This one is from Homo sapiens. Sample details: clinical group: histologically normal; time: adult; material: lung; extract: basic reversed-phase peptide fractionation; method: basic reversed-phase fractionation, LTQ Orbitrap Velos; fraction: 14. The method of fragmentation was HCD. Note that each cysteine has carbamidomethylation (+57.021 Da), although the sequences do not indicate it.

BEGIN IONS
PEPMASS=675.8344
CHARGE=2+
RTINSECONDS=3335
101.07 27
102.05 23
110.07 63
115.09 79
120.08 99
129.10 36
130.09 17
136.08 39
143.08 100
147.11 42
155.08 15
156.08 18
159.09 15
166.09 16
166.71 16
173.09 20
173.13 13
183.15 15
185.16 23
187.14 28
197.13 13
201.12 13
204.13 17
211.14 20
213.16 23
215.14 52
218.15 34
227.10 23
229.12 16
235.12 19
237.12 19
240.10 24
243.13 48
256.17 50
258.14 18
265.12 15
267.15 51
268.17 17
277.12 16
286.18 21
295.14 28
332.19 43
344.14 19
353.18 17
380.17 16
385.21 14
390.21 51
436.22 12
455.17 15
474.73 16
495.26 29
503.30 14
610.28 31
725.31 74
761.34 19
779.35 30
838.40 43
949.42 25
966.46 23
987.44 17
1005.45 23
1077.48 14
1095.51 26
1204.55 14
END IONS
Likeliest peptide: (+43.01)-VLEQLDDYNAK
Match confidence: 0.99
Calculated mass: 1349.6463 Da | Error: +5.9 ppm | Intensity explained: 46% | Cleavages seen: 10 of 10 | Taxon: Homo sapiens | Precursor neutral mass: 1349.654 Da
Marked peaks: 101.07: imm(Q) | 102.05: imm(E) | 115.09: a1 | 129.10: y1-H2O | 130.09: y1-NH3 | 136.08: imm(Y) | 143.08: b1 | 147.11: y1 | 201.12: y2-NH3 | 218.15: y2 | 256.17: b2 | 332.19: y3 | 344.14: internal-LDD | 385.21: b3 | 474.73: y8-H2O++ | 495.26: y4 | 610.28: y5 | 725.31: y6 | 838.40: y7 | 949.42: y8-NH3 | 966.46: y8 | 1077.48: y9-H2O | 1095.51: y9 | 1204.55: b10